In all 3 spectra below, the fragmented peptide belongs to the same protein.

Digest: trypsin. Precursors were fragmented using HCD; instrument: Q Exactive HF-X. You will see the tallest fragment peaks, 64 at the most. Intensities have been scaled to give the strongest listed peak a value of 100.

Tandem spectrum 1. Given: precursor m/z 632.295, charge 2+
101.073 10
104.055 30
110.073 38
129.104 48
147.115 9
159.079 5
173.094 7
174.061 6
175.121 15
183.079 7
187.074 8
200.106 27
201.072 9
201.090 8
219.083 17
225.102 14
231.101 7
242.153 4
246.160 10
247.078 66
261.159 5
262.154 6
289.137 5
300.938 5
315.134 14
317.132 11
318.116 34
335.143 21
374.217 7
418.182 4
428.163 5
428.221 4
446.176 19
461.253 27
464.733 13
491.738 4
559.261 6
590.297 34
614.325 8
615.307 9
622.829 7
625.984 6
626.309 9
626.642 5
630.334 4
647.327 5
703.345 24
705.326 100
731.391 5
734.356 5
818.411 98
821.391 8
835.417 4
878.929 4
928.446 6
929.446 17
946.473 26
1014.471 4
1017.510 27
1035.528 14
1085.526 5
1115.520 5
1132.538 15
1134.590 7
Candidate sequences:
1. MDAQLDESQAR, probability 99%
Peaks accounted for:
ion	m/z
imm(Q)	101.073
imm(M)	104.055
int DA-CO	159.079
y1	175.121
int DA	187.074
int AQ	200.106
a2	219.083
int QL	242.153
y2	246.160
b2	247.078
int DAQ	315.134
b3	318.116
y3	374.217
a4	418.182
b4-H2O	428.163
int DAQL	428.221
b4	446.176
y4	461.253
y8-H2O 2+	464.733
b5	559.261
y5	590.297
y6	705.326
y7	818.411
y8-NH3	929.446
y8	946.473
y9	1017.510
y10-NH3	1115.520
y10	1132.538
Probably mixed in: KVTISSPSMANK, 2+, precursor 631.85. Ions: y1 147.115, y2 261.159, y6 647.327, y7 734.356, y8 821.391, y10 1035.528, y11 1134.590

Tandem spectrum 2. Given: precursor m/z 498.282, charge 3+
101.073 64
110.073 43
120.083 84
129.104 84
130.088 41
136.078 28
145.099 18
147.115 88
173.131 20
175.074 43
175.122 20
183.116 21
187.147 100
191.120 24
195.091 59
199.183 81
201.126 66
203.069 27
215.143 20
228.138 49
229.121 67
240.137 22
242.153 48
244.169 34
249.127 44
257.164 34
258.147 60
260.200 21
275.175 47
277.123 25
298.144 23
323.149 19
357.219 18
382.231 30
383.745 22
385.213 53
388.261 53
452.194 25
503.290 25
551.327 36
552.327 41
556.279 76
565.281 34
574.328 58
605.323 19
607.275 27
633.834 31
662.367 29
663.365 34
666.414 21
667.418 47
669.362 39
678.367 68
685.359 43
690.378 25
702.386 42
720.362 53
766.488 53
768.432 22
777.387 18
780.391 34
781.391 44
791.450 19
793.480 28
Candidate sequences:
1. LLGHQEIQADLQK, probability 99%
Peaks accounted for:
ion	m/z
imm(Q)	101.073
imm(H)	110.073
y1-H2O	129.104
y1-NH3	130.088
y1	147.115
a2	199.183
y2-H2O	257.164
y2-NH3	258.147
y2	275.175
int GHQ	323.149
y3	388.261
int GHQE	452.194
y4	503.290
y5	574.328
y10 2+	605.323
y11 2+	633.834
b6	678.367
y6-NH3	685.359
y12 2+	690.378
y6	702.386
b7	791.450

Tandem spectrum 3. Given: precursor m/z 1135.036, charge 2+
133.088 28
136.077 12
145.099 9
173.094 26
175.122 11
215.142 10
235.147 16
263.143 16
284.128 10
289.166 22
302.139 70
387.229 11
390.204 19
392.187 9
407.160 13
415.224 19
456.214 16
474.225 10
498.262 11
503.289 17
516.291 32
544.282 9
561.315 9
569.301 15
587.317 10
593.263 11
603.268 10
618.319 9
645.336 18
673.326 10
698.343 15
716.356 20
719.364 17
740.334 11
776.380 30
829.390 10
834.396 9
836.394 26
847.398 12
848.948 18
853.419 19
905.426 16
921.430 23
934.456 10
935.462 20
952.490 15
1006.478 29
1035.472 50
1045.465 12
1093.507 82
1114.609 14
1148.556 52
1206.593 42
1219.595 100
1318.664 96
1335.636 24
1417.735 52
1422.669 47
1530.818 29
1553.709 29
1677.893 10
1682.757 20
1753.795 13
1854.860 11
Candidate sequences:
1. TAEITAEMSEISTEMENINR, probability 99%
Peaks accounted for:
ion	m/z
a2	145.099
b2	173.094
y1	175.122
int IT	215.142
b3-H2O	284.128
y2	289.166
b3	302.139
a4	387.229
b4	415.224
b5-H2O	498.262
y4	516.291
b6-H2O	569.301
y5	645.336
b7-H2O	698.343
b7	716.356
y6	776.380
b8-H2O	829.390
b8	847.398
y7	905.426
y8	1006.478
b10-H2O	1045.465
y9	1093.507
y10	1206.593
y11	1335.636
y12	1422.669
y13	1553.709
y14	1682.757
y15	1753.795

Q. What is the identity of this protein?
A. Chromosome partition protein Smc (smc, A0AAW9JV18, Carnobacterium maltaromaticum).

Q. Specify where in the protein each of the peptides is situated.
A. MDAQLDESQAR (279-289), LLGHQEIQADLQK (452-464), TAEITAEMSEISTEMENINR (771-790).

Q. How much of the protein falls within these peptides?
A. The protein has 1190 residues and they cover 44 of them (4%).